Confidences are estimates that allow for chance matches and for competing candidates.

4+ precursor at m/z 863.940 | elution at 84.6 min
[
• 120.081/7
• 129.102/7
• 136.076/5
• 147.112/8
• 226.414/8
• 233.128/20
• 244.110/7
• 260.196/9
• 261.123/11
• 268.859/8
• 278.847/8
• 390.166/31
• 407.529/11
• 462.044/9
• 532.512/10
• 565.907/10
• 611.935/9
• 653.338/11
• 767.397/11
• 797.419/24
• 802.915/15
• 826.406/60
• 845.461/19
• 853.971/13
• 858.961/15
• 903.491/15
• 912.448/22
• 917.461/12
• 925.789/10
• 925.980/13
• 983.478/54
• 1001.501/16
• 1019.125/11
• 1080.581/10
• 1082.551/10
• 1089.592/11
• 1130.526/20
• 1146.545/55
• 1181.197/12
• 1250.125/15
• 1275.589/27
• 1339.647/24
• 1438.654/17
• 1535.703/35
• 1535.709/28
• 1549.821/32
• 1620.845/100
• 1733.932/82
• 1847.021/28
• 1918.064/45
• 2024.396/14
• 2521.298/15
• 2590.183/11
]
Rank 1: SKLDFLANAPHQGVAALIAPYEYADFDQFLK - probable
Modified residues: none | Intensity explained: 61% | Backbone bonds with an ion: 13 of 30 | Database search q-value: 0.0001 | Organism: Staphylococcus aureus | Precursor neutral mass: 3451.731 Da | Order not fixed by the main ion series: S1-A15, F26-F29
Peak labels:
Imm-F	120.08
y1-H2O	129.10
Imm-Y	136.08
y1	147.11
int. PY-CO	233.13
y2	260.20
int. PY	261.12
int. PYE	390.17
b12-NH3++	653.34
y6	797.42
b17-NH3++	858.96
y7	912.45
y8	983.48
b21-H2O++	1080.58
b21++	1089.59
y9	1146.55
y10	1275.59
y11	1438.65
y12	1535.70
b15	1549.82
b16	1620.85
b17	1733.93
b18	1847.02
b19	1918.06

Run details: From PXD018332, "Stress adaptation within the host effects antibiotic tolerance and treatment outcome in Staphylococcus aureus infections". Origin (species): Staphylococcus aureus. Insoluble protein fraction digested with trypsin by microwave-assisted digestion (60°C, 30 min), dried, dissolved in 0.1% formic acid; nanoAcquity UPLC coupled to Q Exactive, HCD fragmentation. The sample: extract: insoluble protein fraction, trypsin digest. The protein sample was treated with trypsin for digestion. Instrument of acquisition: Q Exactive.